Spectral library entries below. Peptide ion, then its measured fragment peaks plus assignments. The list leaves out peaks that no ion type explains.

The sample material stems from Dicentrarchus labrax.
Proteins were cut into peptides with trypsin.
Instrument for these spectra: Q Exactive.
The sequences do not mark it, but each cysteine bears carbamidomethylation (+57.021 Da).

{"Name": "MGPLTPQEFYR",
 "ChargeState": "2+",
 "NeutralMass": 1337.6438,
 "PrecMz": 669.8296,
 "mass_to_charge": [101.0716, 102.0554, 104.0534, 120.0810, 127.0869, 136.0759, 155.0816, 175.1193, 183.1494, 189.0694, 211.1440, 215.1391, 226.1186, 268.1650, 286.1221, 294.1812, 312.1916, 338.1815, 355.1626, 369.2132, 420.2059, 461.7243, 482.2432, 485.2505, 566.7963, 567.2944, 614.2946, 742.3495, 822.3757, 839.4046, 940.4509, 1053.5323],
 "h": [3, 3, 7, 7, 4, 19, 11, 8, 27, 5, 16, 5, 4, 8, 22, 9, 7, 2, 4, 6, 6, 4, 6, 5, 2, 3, 4, 3, 7, 100, 27, 6],
 "annotation": ["immonium Q", "immonium E", "immonium M", "immonium F", "internal GP-CO", "immonium Y", "internal GP", "y1", "internal PL-CO", "b2", "internal PL", "internal LT", "internal PQ", "internal GPL", "b3", "internal PLT-H2O", "internal PLT", "y2", "internal PQE", "internal GPLT", "y6++", "y7-H2O++", "b5-H2O", "y3", "y9-H2O++", "y9-H2O++ iso1", "y4", "y5", "y6-NH3", "y6", "y7", "y8"]}
Assignment confidence: 0.99

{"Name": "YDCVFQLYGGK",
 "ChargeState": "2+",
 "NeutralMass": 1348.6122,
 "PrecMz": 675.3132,
 "mass_to_charge": [101.0714, 120.0811, 129.1026, 130.0867, 133.0432, 136.0758, 147.1129, 204.1346, 251.1023, 261.1558, 279.0974, 375.2044, 424.2200, 439.1290, 537.3026, 648.3318, 812.4306, 911.4963, 1071.5280],
 "h": [10, 52, 34, 16, 25, 100, 20, 8, 11, 21, 13, 12, 19, 15, 13, 46, 33, 10, 8],
 "annotation": ["immonium Q", "immonium F", "y1-H2O", "y1-NH3", "immonium C(cam)", "immonium Y", "y1", "y2", "a2", "y3", "b2", "internal VFQ", "y4", "b3", "y5", "y6-NH3", "y7", "y8", "y9"]}
Assignment confidence: 0.99

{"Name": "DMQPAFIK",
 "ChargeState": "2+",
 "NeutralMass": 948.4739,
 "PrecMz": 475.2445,
 "mass_to_charge": [70.0659, 84.0450, 84.0814, 86.0970, 88.0398, 101.0714, 104.0533, 120.0810, 129.1023, 130.0864, 147.1128, 219.0798, 247.0745, 260.1972, 316.1657, 407.2647, 429.2498, 478.3043, 575.3547, 686.3851],
 "h": [38, 19, 17, 100, 9, 43, 7, 50, 28, 13, 24, 40, 8, 10, 16, 6, 4, 4, 24, 9],
 "annotation": ["immonium P", "immonium Q-NH3", "immonium K-NH3", "immonium L/I", "a1", "immonium Q", "immonium M", "immonium F", "y1-H2O", "y1-NH3", "y1", "a2", "b2", "y2", "internal PAF", "y3", "internal PAFI", "y4", "y5", "y6-NH3"]}
Assignment confidence: 0.99